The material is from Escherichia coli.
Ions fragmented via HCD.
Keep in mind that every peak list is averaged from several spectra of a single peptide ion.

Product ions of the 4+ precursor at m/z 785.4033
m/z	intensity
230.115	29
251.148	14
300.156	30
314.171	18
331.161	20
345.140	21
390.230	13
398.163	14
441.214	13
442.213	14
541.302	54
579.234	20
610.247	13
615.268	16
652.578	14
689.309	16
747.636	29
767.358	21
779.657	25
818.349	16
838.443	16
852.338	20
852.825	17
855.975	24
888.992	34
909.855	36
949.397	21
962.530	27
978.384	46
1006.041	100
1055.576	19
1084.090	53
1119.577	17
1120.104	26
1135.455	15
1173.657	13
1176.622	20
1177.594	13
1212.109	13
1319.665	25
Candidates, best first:
  TGADAGAATANAGVSFTDTASKETVLNKVATAK (90%)
Molecular formula: C132H220N38O50 | Monoisotopic mass: 3137.5841 Da | Matched intensity: 42% | Cleavages seen: 14 of 32 | Order taken from the database: T1-A3, A5-A8, D18-K22, E23-V29, A30-K33
Peaks accounted for: y19 2+ = 1006.041, y21 2+ = 1084.090, y17 2+ = 888.992, b3 = 230.115, y18 2+ = 962.530, b4 = 345.140, y23 2+ = 1176.622, y20 2+ = 1055.576, y22 2+ = 1119.577, y16 2+ = 838.443, b8 = 615.268, b5-H2O = 398.163, y11 = 1173.657, y24 2+ = 1212.109, y4 = 390.230